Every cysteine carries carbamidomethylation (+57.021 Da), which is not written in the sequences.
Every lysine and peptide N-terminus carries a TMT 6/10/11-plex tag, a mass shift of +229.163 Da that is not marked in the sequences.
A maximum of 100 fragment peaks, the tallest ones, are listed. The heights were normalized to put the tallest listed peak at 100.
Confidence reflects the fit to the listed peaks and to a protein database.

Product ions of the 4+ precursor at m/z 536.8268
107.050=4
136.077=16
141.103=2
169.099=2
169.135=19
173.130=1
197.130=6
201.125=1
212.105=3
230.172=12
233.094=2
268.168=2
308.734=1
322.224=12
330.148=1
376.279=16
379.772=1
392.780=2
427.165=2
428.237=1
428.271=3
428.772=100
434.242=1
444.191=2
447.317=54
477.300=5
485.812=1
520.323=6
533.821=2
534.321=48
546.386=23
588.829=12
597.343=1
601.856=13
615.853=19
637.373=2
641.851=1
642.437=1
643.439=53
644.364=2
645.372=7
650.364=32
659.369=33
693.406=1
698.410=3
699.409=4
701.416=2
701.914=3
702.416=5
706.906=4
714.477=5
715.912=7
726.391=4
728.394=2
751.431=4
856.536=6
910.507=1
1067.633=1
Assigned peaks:
* 376.279 = y1 +K
* 447.317 = y2 +A
* 546.386 = y3 +V
* 643.439 = y4 +P
* 322.224 = y4^2
* 714.477 = y5 +A
* 856.536 = b4
* 428.772 = b4^2
* 477.300 = b5^2 +P
* 1067.633 = b6 +N
* 534.321 = b6^2
* 615.853 = b7^2 +Y
* 659.369 = b8^2 +S
* 715.912 = b9^2 +L
* 751.431 = b10^2 +A
* 650.364 = b8-18^2
* 706.906 = b9-18^2
* 141.103 = int AP-28
* 169.099 = int AP
* 169.135 = int PV-28
* 173.130 = int SL-28
* 197.130 = int PV
* 201.125 = int SL
* 212.105 = int PN
* 268.168 = int APV
* 136.077 = imm Y
* 230.172 = whole tag
Proposed peptide: GKPDPNYSLAPVAK - confident, 99%
Formula: C90[13C]12H165N20[15N]3O26
Theoretical neutral mass: 2143.2610 Da
Share of listed intensity explained: 84%
Bond coverage: 10 of 13
Protein match: Phosphoglycerate kinase (pgk, B8FXW2)
Order not shown by the fragments: G1-D4

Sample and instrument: Organism: Desulfitobacterium hafniense DCB-2. Enzyme used for proteolysis: trypsin. MS/MS on Orbitrap Fusion Lumos, fragmentation by HCD.